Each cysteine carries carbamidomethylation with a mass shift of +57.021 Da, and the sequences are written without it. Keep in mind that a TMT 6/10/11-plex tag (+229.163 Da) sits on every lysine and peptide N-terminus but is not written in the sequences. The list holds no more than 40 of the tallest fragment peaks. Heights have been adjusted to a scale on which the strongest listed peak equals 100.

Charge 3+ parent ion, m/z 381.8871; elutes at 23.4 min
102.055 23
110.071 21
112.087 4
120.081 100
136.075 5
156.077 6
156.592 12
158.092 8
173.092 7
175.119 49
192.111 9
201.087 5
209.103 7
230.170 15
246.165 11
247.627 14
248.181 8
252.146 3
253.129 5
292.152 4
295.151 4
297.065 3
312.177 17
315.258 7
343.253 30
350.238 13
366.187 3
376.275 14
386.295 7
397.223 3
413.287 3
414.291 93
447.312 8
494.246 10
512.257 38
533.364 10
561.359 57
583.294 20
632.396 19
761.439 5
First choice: LAFAEAHR
Est. probability: 0.99
Elemental formula: C49[13C]4H83N14[15N]O13
Precursor error: -0.4 ppm
Matched intensity: 88%
Cleavages seen: 7 of 7
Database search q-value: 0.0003
Precursor neutral mass: 1142.639 Da
Order taken from the database: none
Fragment annotation: 175.119: y1, 312.177: y2, 156.592: y2++, 192.111: y3++, 512.257: y4, 583.294: y5, 292.152: y5++, 343.253: b1, 414.291: b2, 561.359: b3, 632.396: b4, 761.439: b5, 158.092: y1-NH3, 295.151: y2-NH3, 366.187: y3-NH3, 494.246: y4-H2O, 247.627: y4-H2O++, 315.258: a1, 386.295: a2, 533.364: a3, 173.092: int AE-CO, 201.087: int AE, 209.103: int AH, 102.055: E immonium, 110.071: H immonium, 112.087: R-NH3 immonium, 120.081: F immonium, 230.170: cleaved tag

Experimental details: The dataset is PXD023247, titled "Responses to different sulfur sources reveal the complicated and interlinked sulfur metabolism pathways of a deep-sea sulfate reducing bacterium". Source organism: Oceanidesulfovibrio marinus. Sample details: run type: fraction series; strain: CS1; material: cells. Peptides were generated by digestion with trypsin. How were the spectra acquired? On Q Exactive Plus, using HCD.